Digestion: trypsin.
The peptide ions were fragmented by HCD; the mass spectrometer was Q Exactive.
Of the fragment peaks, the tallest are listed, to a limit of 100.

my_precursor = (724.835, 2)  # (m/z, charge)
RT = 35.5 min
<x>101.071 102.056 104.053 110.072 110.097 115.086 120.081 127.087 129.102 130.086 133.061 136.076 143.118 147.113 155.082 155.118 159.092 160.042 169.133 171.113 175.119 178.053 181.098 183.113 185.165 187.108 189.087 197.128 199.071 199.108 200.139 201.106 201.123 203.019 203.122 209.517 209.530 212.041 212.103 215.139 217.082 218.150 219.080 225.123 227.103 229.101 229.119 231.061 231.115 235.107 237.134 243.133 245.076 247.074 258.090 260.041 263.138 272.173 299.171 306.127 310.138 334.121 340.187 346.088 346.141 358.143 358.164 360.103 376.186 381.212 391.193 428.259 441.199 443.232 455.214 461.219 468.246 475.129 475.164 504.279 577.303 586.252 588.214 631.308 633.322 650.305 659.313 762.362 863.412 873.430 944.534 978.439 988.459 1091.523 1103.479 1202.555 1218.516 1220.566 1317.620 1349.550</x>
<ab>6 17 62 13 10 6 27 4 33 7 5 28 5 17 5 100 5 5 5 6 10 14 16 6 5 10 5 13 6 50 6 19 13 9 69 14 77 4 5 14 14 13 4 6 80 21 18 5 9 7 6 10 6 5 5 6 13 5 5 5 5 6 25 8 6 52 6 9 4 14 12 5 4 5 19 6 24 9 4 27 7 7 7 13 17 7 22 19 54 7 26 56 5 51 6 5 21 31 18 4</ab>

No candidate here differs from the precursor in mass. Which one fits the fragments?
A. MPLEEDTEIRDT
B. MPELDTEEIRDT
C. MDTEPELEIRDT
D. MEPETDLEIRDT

Answer: B (MPELDTEEIRDT). Matching the b and y ions to the spectrum gives 8 for A, 13 for B, 6 for C and 7 for D.

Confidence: confident, 99%
Peak identities:
m/z 391.193: y3
m/z 504.279: y4
m/z 633.322: y5
m/z 762.362: y6
m/z 863.412: y7
m/z 978.439: y8
m/z 1091.523: y9
m/z 1220.566: y10
m/z 1317.620: y11
m/z 659.313: y11^2
m/z 229.101: b2
m/z 358.143: b3
m/z 586.252: b5
m/z 102.056: y1-18
m/z 217.082: y2-18
m/z 1202.555: y10-18
m/z 650.305: y11-18^2
m/z 201.106: a2
m/z 340.187: int. PEL
m/z 358.164: int. ELD
m/z 455.214: int. PELD
m/z 475.164: int. DTEE
m/z 104.053: imm. M